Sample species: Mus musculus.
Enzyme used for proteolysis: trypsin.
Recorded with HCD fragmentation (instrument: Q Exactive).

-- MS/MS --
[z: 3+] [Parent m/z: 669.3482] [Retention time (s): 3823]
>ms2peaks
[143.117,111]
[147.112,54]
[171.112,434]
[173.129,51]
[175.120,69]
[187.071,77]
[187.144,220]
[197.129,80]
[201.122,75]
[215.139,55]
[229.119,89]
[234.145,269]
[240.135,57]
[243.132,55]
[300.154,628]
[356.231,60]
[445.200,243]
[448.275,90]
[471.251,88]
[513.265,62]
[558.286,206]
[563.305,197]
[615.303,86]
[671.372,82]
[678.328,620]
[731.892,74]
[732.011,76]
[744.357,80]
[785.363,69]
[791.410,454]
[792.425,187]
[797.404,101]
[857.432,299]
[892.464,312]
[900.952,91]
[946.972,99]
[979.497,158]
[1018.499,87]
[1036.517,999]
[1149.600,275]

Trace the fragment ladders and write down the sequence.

Precursor neutral mass is 2005.023 Da (m/z 669.3482, charge state 3+).

With water plus a proton (19.018) as the starting point, the y ladder from the C-terminus reads:
y1 147.112: +128.094 = K
y2 234.145: +87.033 = S
y4 448.275: +214.130 = a gap that may be L/I + T (this step gives no order)
y5 563.305: +115.030 = D
y6 678.328: +115.023 = D
y7 791.410: +113.082 = L/I
y8 892.464: +101.054 = T
y9 979.497: +87.033 = S
y10 1036.517: +57.020 = G
y11 1149.600: +113.083 = L/I
Beyond the last y ion, up to the whole peptide (MH+): 856.43 = an unassigned stretch

b ladder, read from the N-terminal end, beginning with a proton (1.007):
b2 171.112: +170.105 = a gap that may be A + V, or G + L/I (this step gives no order)
b3 300.154: +129.042 = E
b 615.303: +315.149 = an unassigned stretch
b 857.432: +242.129 = a gap that may be E + L/I, or K + N (this step gives no order)

That gives (170.105 Da)E(315.149 Da)(242.129 Da)LGSTLDD(214.130 Da)SK; these steps do not settle the rest. Any L could be I.

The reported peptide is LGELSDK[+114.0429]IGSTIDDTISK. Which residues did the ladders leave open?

- LG: calculated 170.106, observed 170.105
- LSD: calculated 315.143, observed 315.149
- K[+114.0429]: calculated 242.138, observed 242.129
- TI: calculated 214.132, observed 214.130
The whole peptide comes to 2005.022 Da, against 2005.023 measured.

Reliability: very strong
Assigned peaks:
* 147.112 = y1
* 234.145 = y2
* 448.275 = y4
* 563.305 = y5
* 678.328 = y6
* 791.410 = y7
* 892.464 = y8
* 979.497 = y9
* 1036.517 = y10
* 1149.600 = y11
* 797.404 = y14^2+
* 946.972 = y17^2+
* 171.112 = b2
* 300.154 = b3
* 615.303 = b6
* 857.432 = b7
* 1018.499 = y10-H2O
* 143.117 = a2
* 173.129 = internal-LS-CO
* 187.071 = internal-GE
* 187.144 = internal-TI-CO
* 197.129 = internal-TI-H2O
* 201.122 = internal-LS
* 215.139 = internal-TI
* 229.119 = internal-ID
* 243.132 = internal-EL
* 356.231 = internal-K[+114.0429]I
* 445.200 = internal-SDK[+114.0429]
* 558.286 = internal-LSDK[+114.0429]